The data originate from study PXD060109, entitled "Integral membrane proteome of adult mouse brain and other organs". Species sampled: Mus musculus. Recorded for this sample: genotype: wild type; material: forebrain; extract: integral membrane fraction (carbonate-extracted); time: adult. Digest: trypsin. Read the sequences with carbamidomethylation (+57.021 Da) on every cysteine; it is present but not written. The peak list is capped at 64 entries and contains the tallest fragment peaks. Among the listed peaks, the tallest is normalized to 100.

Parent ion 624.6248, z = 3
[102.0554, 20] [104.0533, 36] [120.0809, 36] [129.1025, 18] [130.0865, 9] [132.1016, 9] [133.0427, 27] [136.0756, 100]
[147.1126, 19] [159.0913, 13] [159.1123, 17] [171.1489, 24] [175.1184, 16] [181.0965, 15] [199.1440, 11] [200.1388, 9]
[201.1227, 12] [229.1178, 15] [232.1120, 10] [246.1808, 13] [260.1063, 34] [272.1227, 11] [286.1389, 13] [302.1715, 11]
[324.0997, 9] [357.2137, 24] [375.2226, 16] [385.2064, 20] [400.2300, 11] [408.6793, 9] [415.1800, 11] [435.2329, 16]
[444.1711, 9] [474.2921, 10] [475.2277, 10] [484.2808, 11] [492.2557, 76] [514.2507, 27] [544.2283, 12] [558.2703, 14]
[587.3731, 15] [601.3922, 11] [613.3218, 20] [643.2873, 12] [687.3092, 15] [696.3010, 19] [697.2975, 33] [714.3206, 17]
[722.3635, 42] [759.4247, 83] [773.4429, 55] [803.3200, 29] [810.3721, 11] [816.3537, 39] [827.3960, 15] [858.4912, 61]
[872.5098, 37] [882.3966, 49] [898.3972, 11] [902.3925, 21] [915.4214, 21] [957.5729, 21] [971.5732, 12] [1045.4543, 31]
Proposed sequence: QVWDNALYCVMGPYR
Posterior probability: 0.99
Lower-ranked matches: none in contention
Modifications: only the fixed ones
Elemental formula: C84H122N22O23S2
Precursor error: +1.7 ppm
Share of listed intensity explained: 36%
Bonds covered: 8 of 14
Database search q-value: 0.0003
Organism: Mus musculus
Observed mass: 1870.853 Da
Ion assignments:
[102.0554, 20][?] [104.0533, 36][M immonium] [120.0809, 36][?] [129.1025, 18][?] [130.0865, 9][?] [132.1016, 9][?] [133.0427, 27][C(cam) immonium] [136.0756, 100][Y immonium]
[147.1126, 19][?] [159.0913, 13][W immonium] [159.1123, 17][?] [171.1489, 24][?] [175.1184, 16][y1] [181.0965, 15][?] [199.1440, 11][?] [200.1388, 9][a2]
[201.1227, 12][?] [229.1178, 15][?] [232.1120, 10][?] [246.1808, 13][?] [260.1063, 34][?] [272.1227, 11][?] [286.1389, 13][?] [302.1715, 11][?]
[324.0997, 9][?] [357.2137, 24][?] [375.2226, 16][?] [385.2064, 20][?] [400.2300, 11][?] [408.6793, 9][?] [415.1800, 11][?] [435.2329, 16][y3]
[444.1711, 9][?] [474.2921, 10][?] [475.2277, 10][y4-NH3] [484.2808, 11][?] [492.2557, 76][y4] [514.2507, 27][?] [544.2283, 12][?] [558.2703, 14][?]
[587.3731, 15][?] [601.3922, 11][?] [613.3218, 20][?] [643.2873, 12][b5] [687.3092, 15][?] [696.3010, 19][b6-H2O] [697.2975, 33][b6-NH3] [714.3206, 17][b6]
[722.3635, 42][y6] [759.4247, 83][?] [773.4429, 55][?] [803.3200, 29][?] [810.3721, 11][b7-NH3] [816.3537, 39][?] [827.3960, 15][b7] [858.4912, 61][?]
[872.5098, 37][?] [882.3966, 49][y7] [898.3972, 11][?] [902.3925, 21][?] [915.4214, 21][?] [957.5729, 21][?] [971.5732, 12][?] [1045.4543, 31][y8]
Probably mixed in: MQINAEEVVVGDLVEVK [z=3] - y1 147.1126, y2 246.1808, b2 260.1063, y3 375.2226, y4 474.2921, b5 558.2703, y5 587.3731, b6 687.3092, y7 759.4247, b7 816.3537, y8 858.4912, b8 915.4214